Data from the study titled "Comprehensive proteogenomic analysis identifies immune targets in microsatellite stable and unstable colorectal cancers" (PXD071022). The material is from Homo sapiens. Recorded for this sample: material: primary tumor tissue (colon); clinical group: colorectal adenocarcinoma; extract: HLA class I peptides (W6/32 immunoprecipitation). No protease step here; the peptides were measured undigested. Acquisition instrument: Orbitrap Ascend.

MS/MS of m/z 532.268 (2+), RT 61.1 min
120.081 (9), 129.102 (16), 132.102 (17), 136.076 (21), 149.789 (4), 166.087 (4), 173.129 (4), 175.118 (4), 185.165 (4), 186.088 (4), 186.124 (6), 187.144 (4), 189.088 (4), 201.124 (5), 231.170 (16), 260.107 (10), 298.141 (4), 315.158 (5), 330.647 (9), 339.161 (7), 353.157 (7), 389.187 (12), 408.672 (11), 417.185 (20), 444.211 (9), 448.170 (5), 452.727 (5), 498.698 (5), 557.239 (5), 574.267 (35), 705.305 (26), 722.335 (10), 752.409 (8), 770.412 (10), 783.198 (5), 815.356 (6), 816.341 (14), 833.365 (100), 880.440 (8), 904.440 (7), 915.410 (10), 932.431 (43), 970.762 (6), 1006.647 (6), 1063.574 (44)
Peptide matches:
#1 KEMGQMQVL (very high)
PTMs: none
Molecular formula: C44H78N12O14S2
Theoretical neutral mass: 1062.5202 Da
Matched intensity: 61%
Backbone bonds with an ion: 5 of 8
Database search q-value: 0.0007
Species: Homo sapiens
Peak assignments: 833.365 (b7); 932.431 (b8); 574.267 (b5); 705.305 (b6); 417.185 (b7++); 132.102 (y1); 231.170 (y2); 816.341 (b7-NH3); 389.187 (b3); 408.672 (b7-NH3++); 260.107 (int(QM)); 915.410 (b8-NH3); 904.440 (a8); 353.157 (b6++); 815.356 (b7-H2O); 557.239 (b5-NH3); 448.170 (int(MGQM)); 186.088 (int(GQ))